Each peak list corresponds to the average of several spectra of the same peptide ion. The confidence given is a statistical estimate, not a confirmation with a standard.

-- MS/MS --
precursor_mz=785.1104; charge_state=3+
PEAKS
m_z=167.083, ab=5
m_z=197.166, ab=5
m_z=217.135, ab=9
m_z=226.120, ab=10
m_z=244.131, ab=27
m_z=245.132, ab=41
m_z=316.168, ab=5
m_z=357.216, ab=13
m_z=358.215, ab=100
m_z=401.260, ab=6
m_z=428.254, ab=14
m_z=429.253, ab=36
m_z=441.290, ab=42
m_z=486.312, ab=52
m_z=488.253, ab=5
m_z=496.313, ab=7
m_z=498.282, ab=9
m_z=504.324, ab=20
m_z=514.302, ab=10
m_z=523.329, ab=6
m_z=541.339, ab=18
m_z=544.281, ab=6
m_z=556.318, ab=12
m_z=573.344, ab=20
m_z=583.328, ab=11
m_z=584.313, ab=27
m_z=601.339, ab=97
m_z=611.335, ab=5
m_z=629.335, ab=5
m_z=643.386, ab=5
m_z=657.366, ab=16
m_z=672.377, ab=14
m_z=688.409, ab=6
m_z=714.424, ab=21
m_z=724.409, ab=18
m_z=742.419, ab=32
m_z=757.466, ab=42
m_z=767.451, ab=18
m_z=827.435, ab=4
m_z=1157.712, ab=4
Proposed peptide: YNGKLIAYPIAVEALSLIYNK - 0.55 or VLTGGVDANALHRPKRFFGAAR - 0.15
Ion assignments for the leading candidate: b7-H2O 742.419 | y2-NH3 244.131 | b6-NH3 672.377 | b12-H2O++ 643.386

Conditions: Species sampled: Escherichia coli. Fragmentation type: HCD.